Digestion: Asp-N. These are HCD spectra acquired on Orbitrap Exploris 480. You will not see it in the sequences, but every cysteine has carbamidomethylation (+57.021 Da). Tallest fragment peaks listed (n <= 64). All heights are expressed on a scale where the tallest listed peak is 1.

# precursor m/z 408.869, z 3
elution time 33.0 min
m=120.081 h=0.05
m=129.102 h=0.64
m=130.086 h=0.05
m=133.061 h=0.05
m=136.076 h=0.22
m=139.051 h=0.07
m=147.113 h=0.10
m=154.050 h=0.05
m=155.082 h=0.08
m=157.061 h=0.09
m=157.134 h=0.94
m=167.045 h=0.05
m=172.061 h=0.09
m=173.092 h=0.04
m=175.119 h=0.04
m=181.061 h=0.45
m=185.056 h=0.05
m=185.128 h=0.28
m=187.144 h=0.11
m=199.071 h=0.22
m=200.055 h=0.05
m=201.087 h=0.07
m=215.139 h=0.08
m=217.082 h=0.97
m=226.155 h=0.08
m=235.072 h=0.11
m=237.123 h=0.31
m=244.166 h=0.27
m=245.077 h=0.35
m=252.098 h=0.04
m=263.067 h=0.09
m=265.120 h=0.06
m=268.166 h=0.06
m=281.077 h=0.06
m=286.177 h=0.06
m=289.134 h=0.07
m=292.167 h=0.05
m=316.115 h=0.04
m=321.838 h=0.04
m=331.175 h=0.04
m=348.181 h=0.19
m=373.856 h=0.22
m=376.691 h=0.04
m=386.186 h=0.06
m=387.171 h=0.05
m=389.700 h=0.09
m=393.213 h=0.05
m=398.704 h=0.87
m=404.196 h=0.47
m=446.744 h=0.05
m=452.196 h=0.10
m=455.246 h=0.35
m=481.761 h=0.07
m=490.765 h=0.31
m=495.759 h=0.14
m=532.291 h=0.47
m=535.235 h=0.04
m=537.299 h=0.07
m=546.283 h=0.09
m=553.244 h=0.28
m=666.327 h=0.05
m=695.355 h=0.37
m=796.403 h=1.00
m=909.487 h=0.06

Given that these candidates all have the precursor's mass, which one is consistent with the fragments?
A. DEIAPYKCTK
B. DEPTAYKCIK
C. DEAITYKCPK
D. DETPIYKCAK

DEAITYKCPK, choice C. For the b and y ions, the match counts are 5 for A, 3 for B, 13 for C and 3 for D.

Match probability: 99%
Peaks accounted for: 129.102 (y_1-H2O), 130.086 (y_1-NH3), 136.076 (immonium Y), 147.113 (y_1), 157.134 (AI-CO internal), 173.092 (EA-CO internal), 185.128 (AI internal), 187.144 (IT-CO internal), 201.087 (EA internal), 215.139 (IT internal), 217.082 (a_2), 226.155 (y_2-H2O), 237.123 (TY-CO internal), 244.166 (y_2), 245.077 (b_2), 265.120 (TY internal), 268.166 (AIT-H2O internal), 286.177 (AIT internal), 289.134 (KC internal), 292.167 (YK internal), 316.115 (b_3), 348.181 (y_5²⁺), 386.186 (y_3-H2O), 387.171 (y_3-NH3), 389.700 (y_6-H2O²⁺), 393.213 (TYK internal), 398.704 (y_6²⁺), 404.196 (y_3), 452.196 (YKC internal), 455.246 (y_7²⁺), 481.761 (y_8-H2O²⁺), 490.765 (y_8²⁺), 532.291 (y_4), 546.283 (y_9-H2O²⁺), 553.244 (TYKC internal), 695.355 (y_5), 796.403 (y_6), 909.487 (y_7)